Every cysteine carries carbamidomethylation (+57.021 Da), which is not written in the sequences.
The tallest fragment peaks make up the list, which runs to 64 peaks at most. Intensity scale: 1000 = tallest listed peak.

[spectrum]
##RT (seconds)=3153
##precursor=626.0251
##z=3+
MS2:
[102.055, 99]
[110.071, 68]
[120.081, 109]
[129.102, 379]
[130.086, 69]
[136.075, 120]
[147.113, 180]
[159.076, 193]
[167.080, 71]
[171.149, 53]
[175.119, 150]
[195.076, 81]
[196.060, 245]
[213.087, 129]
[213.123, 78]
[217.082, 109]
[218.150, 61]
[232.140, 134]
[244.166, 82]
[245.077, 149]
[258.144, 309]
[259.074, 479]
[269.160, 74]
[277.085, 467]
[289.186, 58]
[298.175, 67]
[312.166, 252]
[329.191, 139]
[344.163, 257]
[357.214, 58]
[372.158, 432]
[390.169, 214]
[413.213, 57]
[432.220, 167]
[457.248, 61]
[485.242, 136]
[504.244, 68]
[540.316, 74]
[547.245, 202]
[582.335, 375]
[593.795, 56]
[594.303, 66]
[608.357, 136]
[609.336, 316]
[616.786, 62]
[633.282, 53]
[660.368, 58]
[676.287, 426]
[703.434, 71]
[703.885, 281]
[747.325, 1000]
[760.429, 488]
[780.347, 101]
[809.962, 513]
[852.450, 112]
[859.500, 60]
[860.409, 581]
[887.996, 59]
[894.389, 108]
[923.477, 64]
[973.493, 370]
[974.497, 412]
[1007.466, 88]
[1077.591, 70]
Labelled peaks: {"y1": 147.113, "y2": 218.150, "y3": 289.186, "y7": 703.434, "y10": 1077.591, "y12(2+)": 660.368, "y13(2+)": 703.885, "y14(2+)": 760.429, "y15(2+)": 809.962, "y16(2+)": 859.500, "y17(2+)": 887.996, "b2": 159.076, "b3": 258.144, "b4": 357.214, "y1-H2O": 129.102, "y1-NH3": 130.086, "b9-NH3(2+)": 457.248}
Sequence: TGVVLSNKMDKTITVAAK
ID confidence: very strong
Mods: none
Theoretical neutral mass: 1875.0499 Da
Precursor error: +1.9 ppm
Explained intensity: 25%
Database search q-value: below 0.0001
Protein match: Small ribosomal subunit protein uS17 (rpsQ, A0A3E4NMX8)
Stretches of unproven order: N7-K8, M9-K11, T12-V15
Likely also present: EM[+15.9949]ILAEDAEGR [z=2] - y1 175.119, y2 232.140, b2 277.085, b3 390.169, y4 432.220, y5 547.245, y6 676.287, y7 747.325, y8 860.409, y9 973.493

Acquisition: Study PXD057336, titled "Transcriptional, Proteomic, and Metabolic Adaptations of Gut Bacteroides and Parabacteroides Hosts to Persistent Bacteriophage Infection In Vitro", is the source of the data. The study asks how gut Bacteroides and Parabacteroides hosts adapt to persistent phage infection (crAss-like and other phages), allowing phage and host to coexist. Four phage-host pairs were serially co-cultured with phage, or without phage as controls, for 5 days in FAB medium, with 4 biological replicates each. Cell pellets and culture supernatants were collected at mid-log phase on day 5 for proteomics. Protein digestion was performed with trypsin. Tandem mass spectra were obtained on Orbitrap Exploris 480 by means of HCD fragmentation.